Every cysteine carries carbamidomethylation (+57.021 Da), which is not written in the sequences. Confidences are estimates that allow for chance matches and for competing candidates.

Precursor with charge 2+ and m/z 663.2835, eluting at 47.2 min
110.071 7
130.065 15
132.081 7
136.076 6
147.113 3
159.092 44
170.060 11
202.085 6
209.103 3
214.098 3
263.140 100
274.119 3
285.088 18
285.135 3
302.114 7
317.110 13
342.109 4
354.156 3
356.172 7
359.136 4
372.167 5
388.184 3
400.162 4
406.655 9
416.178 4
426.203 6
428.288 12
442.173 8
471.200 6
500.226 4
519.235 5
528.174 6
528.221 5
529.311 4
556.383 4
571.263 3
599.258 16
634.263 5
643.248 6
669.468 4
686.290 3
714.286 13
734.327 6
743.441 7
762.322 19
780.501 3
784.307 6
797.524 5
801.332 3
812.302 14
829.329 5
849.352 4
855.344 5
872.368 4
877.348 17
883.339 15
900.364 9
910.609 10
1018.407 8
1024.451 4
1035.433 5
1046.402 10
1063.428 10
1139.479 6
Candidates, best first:
1. WDGADFHAYPF, 99%
Elemental formula: C65H76N14O17
Precursor error: +0.9 ppm
Intensity explained: 43%
Neutral mass: 1324.552 Da
Cleavage: one end was not made by the enzyme
Fragment annotation:
y2 263.140
y3 426.203
y9 1024.451
y10 1139.479
b2 302.114
b3 359.136
b7 829.329
b8 900.364
b9 1063.428
a2 274.119
a7 801.332
a8 872.368
a9 1035.433
int(FHA) 356.172
int(HAY) 372.167
int(DFH) 400.162
int(ADFH) 471.200
int(FHAY) 519.235
Imm-H 110.071
Imm-Y 136.076
Imm-W 159.092

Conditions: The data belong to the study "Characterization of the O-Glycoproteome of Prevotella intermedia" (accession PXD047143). The sample is from Prevotella intermedia ATCC 25611 = DSM 20706. Conditions of this sample: strain: ATCC 25611. The peptides result from digestion with trypsin. Spectra from Orbitrap Fusion Lumos.